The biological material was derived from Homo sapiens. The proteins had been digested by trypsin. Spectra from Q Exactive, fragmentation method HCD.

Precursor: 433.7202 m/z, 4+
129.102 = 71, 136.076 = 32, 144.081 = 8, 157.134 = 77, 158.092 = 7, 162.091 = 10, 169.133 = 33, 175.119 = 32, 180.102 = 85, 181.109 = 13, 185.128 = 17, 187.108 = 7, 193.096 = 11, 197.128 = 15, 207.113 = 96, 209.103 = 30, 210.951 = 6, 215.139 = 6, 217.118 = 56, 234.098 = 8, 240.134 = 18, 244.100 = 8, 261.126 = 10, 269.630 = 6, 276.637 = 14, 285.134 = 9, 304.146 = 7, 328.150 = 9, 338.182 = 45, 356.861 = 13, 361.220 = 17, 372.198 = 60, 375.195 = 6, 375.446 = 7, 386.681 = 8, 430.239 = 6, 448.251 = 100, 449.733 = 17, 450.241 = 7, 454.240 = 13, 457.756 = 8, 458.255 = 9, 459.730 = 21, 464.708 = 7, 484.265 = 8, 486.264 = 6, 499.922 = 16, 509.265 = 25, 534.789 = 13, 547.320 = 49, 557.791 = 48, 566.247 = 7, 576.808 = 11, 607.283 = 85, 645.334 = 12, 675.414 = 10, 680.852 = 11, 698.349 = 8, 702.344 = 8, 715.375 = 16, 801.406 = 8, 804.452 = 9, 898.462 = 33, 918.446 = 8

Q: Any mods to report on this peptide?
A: No, none to report.

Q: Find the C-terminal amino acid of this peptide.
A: Arginine, symbol R.

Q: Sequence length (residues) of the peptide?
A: Peptide length = 15 residues.

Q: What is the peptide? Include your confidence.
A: SFHAHGYQEKVSSVR
Assignment confidence: 99%

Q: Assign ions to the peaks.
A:
- imm Y, 136.076
- y1-NH3, 158.092
- y1, 175.119
- a2, 207.113
- y3, 361.220
- y13++++, 375.195
- y13++++ M+1, 375.446
- y4-H2O, 430.239
- y4, 448.251
- y12+++, 454.240
- y8-H2O++, 457.756
- b8++, 464.708
- y13+++, 499.922
- y5, 547.320
- y10++, 576.808
- y11++, 645.334
- y6, 675.414
- y12++, 680.852
- y7, 804.452